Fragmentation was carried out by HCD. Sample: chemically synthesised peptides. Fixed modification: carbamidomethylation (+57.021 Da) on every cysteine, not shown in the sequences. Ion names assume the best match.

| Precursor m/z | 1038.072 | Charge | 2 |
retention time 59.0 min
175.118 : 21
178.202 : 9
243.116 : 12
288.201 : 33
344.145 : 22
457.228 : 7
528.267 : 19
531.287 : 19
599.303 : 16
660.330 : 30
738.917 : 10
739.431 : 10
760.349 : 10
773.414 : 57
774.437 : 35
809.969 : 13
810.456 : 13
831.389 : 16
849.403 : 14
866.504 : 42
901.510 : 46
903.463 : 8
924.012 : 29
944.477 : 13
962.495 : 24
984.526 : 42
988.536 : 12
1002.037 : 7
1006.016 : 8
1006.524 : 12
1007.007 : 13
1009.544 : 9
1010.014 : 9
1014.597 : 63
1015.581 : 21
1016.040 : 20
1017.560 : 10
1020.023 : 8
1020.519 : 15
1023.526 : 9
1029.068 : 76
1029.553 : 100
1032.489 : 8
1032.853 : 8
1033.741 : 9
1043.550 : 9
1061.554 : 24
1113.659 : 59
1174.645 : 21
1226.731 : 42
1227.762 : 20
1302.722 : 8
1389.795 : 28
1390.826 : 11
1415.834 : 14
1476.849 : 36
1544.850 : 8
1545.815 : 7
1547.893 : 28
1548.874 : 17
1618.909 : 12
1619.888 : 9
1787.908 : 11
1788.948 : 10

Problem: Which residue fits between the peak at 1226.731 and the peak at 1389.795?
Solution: Observed difference: 163.064. Matching residue: tyrosine (Y). Residue mass: 163.063.

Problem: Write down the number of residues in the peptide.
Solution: 18 residues.

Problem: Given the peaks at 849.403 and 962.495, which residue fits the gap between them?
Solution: The residue mass of leucine or isoleucine (L/I) is 113.084, which matches the gap of 113.092.

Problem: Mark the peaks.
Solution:
| m/z | ion |
|---|---|
| 175.118 | y1 +R |
| 288.201 | y2 +I |
| 531.287 | y4 +NE |
| 660.330 | y5 +E |
| 773.414 | y6 +L |
| 901.510 | y7 +K |
| 1014.597 | y8 +L |
| 1113.659 | y9 +V |
| 1226.731 | y10 +I |
| 1389.795 | y11 +Y |
| 1476.849 | y12 +S |
| 738.917 | y12++ |
| 1547.893 | y13 +A |
| 774.437 | y13++ |
| 1618.909 | y14 +A |
| 809.969 | y14++ |
| 866.504 | y15++ +L |
| 924.012 | y16++ +D |
| 988.536 | y17++ +E |
| 344.145 | b3 +VED |
| 457.228 | b4 +L |
| 528.267 | b5 +A |
| 599.303 | b6 +A |
| 849.403 | b8 +SY |
| 962.495 | b9 +I |
| 1061.554 | b10 +V |
| 1174.645 | b11 +L |
| 1302.722 | b12 +K |
| 1415.834 | b13 +L |
| 1544.850 | b14 +E |
| 1787.908 | b16 +NE |
| 831.389 | b8-H2O |
| 944.477 | b9-H2O |
| 1043.550 | b10-H2O |
| 1029.068 | p-H2O++ |
| 1029.553 | p-NH3++ |

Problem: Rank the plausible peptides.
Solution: VEDLAASYIVLKLENEIR
P(correct): 99%